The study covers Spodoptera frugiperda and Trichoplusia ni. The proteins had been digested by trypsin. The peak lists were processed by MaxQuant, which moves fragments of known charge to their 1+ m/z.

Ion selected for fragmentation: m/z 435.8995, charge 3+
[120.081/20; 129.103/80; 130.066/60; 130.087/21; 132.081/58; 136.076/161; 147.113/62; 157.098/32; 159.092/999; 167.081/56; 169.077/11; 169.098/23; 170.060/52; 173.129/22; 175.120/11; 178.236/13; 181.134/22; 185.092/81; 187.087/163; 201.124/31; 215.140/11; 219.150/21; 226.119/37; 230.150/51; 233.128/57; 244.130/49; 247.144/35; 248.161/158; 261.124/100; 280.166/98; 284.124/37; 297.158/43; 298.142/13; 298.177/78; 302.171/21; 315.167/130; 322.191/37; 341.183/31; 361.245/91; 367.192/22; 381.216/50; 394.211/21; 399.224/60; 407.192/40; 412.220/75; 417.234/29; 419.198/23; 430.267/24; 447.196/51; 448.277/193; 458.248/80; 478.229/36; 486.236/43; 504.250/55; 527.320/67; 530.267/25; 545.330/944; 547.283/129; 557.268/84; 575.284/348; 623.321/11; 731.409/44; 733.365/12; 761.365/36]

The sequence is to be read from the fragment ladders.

The precursor ion at m/z 435.8995 carries charge 3+, so its neutral mass is 1304.677 Da.

With water plus a proton (19.018) as the starting point, the y ladder from the C-terminus reads:
y1 147.113: +128.095 = K
y2 248.161: +101.048 = T
y3 361.245: +113.084 = L/I
y4 448.277: +87.032 = S
y5 545.330: +97.053 = P
y6 731.409: +186.079 = W
Intact peptide (MH+) less the final y ion: 574.27 = a gap that this step does not resolve

The b series is read from the N-terminus and starts from a proton (1.007):
b2 244.130: +243.123 = possibly D + K, or R + S (order not shown)
b3 315.167: +71.037 = A
b4 412.220: +97.053 = P
b5 575.284: +163.064 = Y
b6 761.365: +186.081 = W

What the steps support is (243.123 Da)APYWPSLTK; they leave the rest open. L stands for leucine or isoleucine, which have the same mass.

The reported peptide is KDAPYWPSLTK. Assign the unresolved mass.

243.123 = KD (calculated 243.122)
The peptide's calculated mass is 1304.676 Da.

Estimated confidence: 0.99
Matched peaks: 129.103 [y1-18] | 130.087 [y1-17] | 136.076 [immonium Y] | 147.113 [y1] | 157.098 [internal PS-28] | 159.092 [immonium W] | 167.081 [internal PS-18] | 169.098 [internal AP] | 173.129 [internal SL-28] | 185.092 [internal PS] | 201.124 [internal SL] | 215.140 [internal LT] | 226.119 [b2-18] | 230.150 [y2-18] | 233.128 [internal PY-28] | 244.130 [b2] | 248.161 [y2] | 261.124 [internal PY] | 280.166 [internal PSL-18] | 284.124 [internal DAP] | 297.158 [b3-18] | 298.142 [b3-17] | 298.177 [internal PSL] | 302.171 [internal SLT] | 315.167 [b3] | 361.245 [y3] | 394.211 [b4-18] | 399.224 [internal PSLT] | 412.220 [b4] | 430.267 [y4-18] | 448.277 [y4] | 527.320 [y5-18] | 545.330 [y5] | 557.268 [b5-18] | 575.284 [b5] | 731.409 [y6] | 733.365 [a6] | 761.365 [b6]